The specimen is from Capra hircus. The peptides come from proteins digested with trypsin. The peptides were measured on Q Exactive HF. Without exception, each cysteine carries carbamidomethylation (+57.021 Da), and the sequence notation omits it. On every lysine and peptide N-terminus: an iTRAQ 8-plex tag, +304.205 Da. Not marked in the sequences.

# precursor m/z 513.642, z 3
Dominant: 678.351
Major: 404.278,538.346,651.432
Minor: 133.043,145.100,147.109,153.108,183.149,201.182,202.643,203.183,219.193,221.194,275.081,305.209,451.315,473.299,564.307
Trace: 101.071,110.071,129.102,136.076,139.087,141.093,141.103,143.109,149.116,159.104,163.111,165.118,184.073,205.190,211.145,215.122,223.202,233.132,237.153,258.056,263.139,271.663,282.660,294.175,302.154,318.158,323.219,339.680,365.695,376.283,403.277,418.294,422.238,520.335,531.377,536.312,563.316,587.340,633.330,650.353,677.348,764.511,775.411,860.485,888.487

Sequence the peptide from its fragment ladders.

The precursor appears at m/z 513.642 with charge 3+; its neutral mass is 1537.904 Da.

y ladder, starting at 19.018 for water plus a proton, read from the C-terminus:
y1 451.315: +432.297 = K(+304.21)
y2 538.346: +87.031 = S
y3 651.432: +113.086 = L/I
y4 764.511: +113.079 = L/I
Last y -> MH+ (whole peptide): 774.40 = unidentified residues

With a proton (1.007) as the starting point, the b ladder from the N-terminus reads:
b1 404.278: +403.271 = V with the terminal +304.21
b2 564.307: +160.029 = C(+57.02)
b3 678.351: +114.044 = N
b4 775.411: +97.060 = P
b5 888.487: +113.076 = L/I
MH+ - H2O - last b ion: 632.41 = unidentified residues

Calculated mass 1537.911 Da; matched peptide VCNPIISK. The steps do not tell L from I, so the letters chosen there are not shown by the ladders.

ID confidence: 99%
Peak identities: 133.043 Imm-C(cam); 275.081 CN internal; 305.209 whole tag; 376.283 a1; 404.278 b1; 451.315 y1; 520.335 y2-18; 536.312 a2; 538.346 y2; 564.307 b2; 650.353 a3; 651.432 y3; 678.351 b3; 764.511 y4; 775.411 b4; 860.485 a5; 888.487 b5